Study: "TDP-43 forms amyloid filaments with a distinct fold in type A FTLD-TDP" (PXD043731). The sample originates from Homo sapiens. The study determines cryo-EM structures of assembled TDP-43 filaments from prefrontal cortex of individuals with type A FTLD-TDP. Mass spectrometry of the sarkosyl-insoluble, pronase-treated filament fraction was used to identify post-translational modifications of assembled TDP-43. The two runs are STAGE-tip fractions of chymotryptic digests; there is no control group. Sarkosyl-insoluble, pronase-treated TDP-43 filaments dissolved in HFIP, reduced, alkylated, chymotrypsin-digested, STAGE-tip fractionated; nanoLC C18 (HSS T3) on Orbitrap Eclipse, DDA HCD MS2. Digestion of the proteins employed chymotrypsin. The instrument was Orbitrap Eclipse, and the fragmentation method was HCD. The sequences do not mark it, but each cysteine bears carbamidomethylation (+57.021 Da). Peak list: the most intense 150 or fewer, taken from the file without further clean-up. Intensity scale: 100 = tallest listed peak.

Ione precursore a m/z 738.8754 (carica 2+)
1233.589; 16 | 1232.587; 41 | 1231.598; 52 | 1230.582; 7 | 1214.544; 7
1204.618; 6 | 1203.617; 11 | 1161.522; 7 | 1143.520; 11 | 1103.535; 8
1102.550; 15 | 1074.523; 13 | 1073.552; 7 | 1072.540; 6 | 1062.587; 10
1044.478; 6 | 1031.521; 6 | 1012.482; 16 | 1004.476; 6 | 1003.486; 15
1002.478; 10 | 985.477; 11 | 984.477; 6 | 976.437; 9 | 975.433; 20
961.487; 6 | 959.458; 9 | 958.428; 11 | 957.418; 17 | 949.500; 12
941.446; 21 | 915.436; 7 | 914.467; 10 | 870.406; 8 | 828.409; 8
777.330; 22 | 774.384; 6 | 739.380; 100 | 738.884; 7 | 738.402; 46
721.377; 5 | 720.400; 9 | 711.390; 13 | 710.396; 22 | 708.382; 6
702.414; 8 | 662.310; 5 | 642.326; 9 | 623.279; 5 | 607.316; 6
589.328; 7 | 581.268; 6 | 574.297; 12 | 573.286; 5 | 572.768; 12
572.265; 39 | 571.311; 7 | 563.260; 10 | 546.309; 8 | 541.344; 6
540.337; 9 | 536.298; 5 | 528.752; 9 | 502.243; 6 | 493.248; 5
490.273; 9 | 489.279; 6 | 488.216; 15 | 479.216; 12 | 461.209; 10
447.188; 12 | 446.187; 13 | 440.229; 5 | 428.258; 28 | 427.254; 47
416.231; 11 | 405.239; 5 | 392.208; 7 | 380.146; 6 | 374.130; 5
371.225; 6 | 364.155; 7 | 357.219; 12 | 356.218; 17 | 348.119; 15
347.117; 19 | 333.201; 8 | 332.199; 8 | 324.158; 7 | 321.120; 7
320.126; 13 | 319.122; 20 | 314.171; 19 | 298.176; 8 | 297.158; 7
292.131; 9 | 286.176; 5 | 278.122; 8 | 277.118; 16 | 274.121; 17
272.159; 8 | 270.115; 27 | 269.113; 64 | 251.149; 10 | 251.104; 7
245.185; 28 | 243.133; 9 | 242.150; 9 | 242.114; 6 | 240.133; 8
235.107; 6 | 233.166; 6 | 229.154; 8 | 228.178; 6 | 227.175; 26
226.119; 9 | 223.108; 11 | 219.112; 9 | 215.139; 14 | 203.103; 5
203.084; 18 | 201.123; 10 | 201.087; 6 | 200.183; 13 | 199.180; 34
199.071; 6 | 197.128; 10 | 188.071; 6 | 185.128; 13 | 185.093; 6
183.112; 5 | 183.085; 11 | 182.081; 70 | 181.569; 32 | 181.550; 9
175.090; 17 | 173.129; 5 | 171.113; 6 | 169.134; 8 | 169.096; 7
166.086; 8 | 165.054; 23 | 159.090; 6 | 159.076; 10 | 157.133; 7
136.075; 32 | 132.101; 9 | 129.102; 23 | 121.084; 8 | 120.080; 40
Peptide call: MAAMKEDPTVSALL 0.99
Chemical formula: C63H109N15O21S2
Monoisotopic mass: 1475.7364 Da
Error: -0.1 ppm
Backbone bonds with an ion: 7 of 13
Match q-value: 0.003
Order taken from the database: M1-A2, M4-D7, P8-T9, V10-S11
Fragment annotation: 132.101 is y1; 175.090 is a2; 203.084 is b2; 227.175 is y2-H2O; 228.178 is y2-H2O 13C; 245.185 is y2; 274.121 is b3; 479.216 is b9-H2O 2+; 488.216 is b9 2+; 572.265 is b11-H2O 2+; 572.768 is b11-H2O 2+ 13C; 581.268 is b11 2+; 777.330 is b7; 957.418 is b9-H2O; 958.428 is b9-H2O 13C; 975.433 is b9; 976.437 is b9 13C; 1143.520 is b11-H2O; 1161.522 is b11; 1203.617 is y11; 1204.618 is y11 13C; 1214.544 is b12-H2O